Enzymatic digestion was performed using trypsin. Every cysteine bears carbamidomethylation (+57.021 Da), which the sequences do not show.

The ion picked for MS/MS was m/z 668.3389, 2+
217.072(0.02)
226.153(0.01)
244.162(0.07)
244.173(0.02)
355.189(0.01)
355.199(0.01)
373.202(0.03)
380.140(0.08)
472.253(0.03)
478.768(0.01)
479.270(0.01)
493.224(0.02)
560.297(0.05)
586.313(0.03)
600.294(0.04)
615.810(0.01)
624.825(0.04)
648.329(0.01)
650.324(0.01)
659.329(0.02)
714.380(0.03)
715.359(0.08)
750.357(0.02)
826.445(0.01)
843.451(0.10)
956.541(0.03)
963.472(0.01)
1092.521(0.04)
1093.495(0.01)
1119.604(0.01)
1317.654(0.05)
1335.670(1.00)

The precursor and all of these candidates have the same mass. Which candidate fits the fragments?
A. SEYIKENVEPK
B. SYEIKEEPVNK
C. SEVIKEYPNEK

Option A: SEYIKENVEPK. Matches among the b and y ions: 15 for A, 9 for B and 4 for C.

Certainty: confident
What each peak is: 244.162 [y2], 373.202 [y3], 586.313 [y5], 715.359 [y6], 843.451 [y7], 956.541 [y8], 478.768 [y8(2+)], 1119.604 [y9], 560.297 [y9(2+)], 624.825 [y10(2+)], 380.140 [b3], 493.224 [b4], 750.357 [b6], 963.472 [b8], 1092.521 [b9], 226.153 [y2-H2O], 355.199 [y3-H2O], 826.445 [y7-NH3], 615.810 [y10-H2O(2+)], 659.329 [prec-H2O(2+)], 1335.670 [prec]